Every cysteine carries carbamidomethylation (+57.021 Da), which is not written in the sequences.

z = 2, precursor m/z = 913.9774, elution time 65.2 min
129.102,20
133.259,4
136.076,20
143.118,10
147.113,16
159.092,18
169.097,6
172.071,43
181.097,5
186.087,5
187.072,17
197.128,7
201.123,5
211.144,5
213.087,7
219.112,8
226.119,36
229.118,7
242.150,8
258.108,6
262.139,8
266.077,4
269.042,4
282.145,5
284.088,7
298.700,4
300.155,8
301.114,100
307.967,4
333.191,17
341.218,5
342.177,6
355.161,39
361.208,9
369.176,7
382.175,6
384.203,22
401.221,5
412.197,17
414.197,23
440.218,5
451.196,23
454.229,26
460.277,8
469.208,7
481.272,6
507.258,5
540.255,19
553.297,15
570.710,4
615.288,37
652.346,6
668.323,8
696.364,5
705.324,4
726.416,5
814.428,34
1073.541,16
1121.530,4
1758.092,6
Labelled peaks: 147.113 y1 +K | 262.139 y2 +D | 361.208 y3 +V | 460.277 y4 +V | 814.428 y7 +PQE | 1073.541 y10 +AST | 172.071 b2 +NG | 301.114 b3 +E | 414.197 b4 +I | 129.102 y1-H2O | 284.088 b3-NH3 | 282.145 int(GEI-H2O) | 300.155 int(GEI) | 341.218 int(IQV) | 355.161 int(PQE) | 454.229 int(PQEV) | 553.297 int(PQEVV) | 668.323 int(PQEVVD)
Peptide: NGEIIQVASTPQEVVDK, probability 99%
Modifications: none
Elemental formula: C78H131N21O29
Calculated monoisotopic mass: 1825.9422 Da
Precursor mass error: -1.0 ppm
Matched intensity: 49%
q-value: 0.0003

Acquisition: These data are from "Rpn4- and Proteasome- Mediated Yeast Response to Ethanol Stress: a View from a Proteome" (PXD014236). Sample from Saccharomyces cerevisiae. Sample conditions: medium: YPD. The peptides result from digestion with trypsin. Which instrument? Q Exactive HF.